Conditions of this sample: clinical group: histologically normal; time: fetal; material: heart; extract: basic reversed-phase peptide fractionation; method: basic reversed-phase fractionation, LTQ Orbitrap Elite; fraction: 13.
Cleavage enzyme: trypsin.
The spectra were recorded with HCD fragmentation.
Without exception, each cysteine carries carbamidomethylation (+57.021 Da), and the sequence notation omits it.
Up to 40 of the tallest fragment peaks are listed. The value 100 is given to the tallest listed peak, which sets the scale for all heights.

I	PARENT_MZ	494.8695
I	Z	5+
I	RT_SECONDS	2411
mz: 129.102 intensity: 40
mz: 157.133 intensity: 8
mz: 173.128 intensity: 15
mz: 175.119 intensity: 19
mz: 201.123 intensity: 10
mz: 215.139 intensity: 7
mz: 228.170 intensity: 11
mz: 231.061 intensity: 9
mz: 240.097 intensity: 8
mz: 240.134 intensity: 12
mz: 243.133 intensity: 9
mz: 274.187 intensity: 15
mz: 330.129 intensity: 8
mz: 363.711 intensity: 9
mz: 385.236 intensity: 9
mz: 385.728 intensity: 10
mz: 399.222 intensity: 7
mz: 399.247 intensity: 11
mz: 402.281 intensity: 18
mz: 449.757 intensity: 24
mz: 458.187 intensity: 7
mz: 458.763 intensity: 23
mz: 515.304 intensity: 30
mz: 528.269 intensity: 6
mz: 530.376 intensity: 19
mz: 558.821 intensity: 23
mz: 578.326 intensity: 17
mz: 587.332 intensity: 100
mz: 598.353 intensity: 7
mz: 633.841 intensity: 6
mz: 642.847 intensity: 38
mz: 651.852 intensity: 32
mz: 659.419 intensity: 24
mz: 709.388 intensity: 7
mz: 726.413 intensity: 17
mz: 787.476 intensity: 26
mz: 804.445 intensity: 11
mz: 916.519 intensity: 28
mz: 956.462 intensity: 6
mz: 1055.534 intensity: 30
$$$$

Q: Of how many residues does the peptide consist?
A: The peptide is 21 residues long.

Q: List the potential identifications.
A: {"VKLEQQVDDLEGSLEQEKKVR": "very high"}

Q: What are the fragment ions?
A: y1 = 175.119, y2 = 274.187, y3 = 402.281, y4 = 530.376, y5 = 659.419, y6 = 787.476, y7 = 916.519, y7^2 = 458.763, y8^2 = 515.304, y9^2 = 558.821, y10^2 = 587.332, y11^2 = 651.852, b2 = 228.170, b5 = 598.353, b6 = 726.413, b6^2 = 363.711, b9 = 1055.534, b9^2 = 528.269, y6-18^2 = 385.236, y6-17^2 = 385.728, y7-18^2 = 449.757, y10-18^2 = 578.326, y11-18^2 = 642.847, b6-17 = 709.388, SL-28 internal = 173.128, SL internal = 201.123, LE-28 internal = 215.139, DD internal = 231.061, LE internal = 243.133, VDD internal = 330.129, QVDD internal = 458.187